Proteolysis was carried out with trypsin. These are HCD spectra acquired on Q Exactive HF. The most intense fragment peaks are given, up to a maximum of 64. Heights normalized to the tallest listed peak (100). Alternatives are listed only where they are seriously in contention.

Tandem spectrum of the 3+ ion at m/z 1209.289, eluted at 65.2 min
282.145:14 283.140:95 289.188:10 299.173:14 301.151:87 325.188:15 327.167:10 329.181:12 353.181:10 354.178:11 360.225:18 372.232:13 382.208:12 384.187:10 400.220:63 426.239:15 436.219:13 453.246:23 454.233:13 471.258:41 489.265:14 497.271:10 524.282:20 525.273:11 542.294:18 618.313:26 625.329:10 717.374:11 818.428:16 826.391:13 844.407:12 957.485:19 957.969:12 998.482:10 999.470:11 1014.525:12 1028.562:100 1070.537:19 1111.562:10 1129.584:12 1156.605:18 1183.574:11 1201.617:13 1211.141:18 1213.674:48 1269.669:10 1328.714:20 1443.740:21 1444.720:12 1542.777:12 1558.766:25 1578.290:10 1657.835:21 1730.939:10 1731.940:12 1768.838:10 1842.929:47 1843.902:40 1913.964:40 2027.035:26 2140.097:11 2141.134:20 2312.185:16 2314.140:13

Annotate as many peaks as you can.
y3: 289.188
y4: 360.225
y5: 489.265
y6: 618.313
y7: 717.374
y8: 818.428
y10: 1028.562
y12: 1213.674
y13: 1328.714
y14: 1443.740
y15: 1558.766
y16: 1657.835
y18: 1842.929
y19: 1913.964
y19 2+: 957.485
y20: 2027.035
y21: 2140.097
y23: 2312.185
y23 2+: 1156.605
y25 2+: 1269.669
y30 2+: 1542.777
y31 2+: 1578.290
b3: 301.151
b4: 400.220
b5: 471.258
b6: 542.294
y17-NH3: 1768.838
b3-H2O: 283.140
b4-H2O: 382.208
b5-H2O: 453.246
b5-NH3: 454.233
b6-H2O: 524.282
b6-NH3: 525.273
b7-H2O: 625.329
b12-H2O: 1183.574
internal-QVA: 299.173
internal-TQV: 329.181

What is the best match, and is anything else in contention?
ATQVAATNDTDLITALLAGQVDDDGKPLTVEEAAAK
Probability: 0.99
Close rivals: none

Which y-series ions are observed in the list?
y3, y4, y5, y6, y7, y8, y10, y12, y13, y14, y15, y16, y18, y19, y20, y21, y23, y25, y30 and y31.

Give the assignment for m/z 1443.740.
You are looking at y14 at m/z 1443.740, which corresponds to the last 14 residues (DDGKPLTVEEAAAK), charge 1+.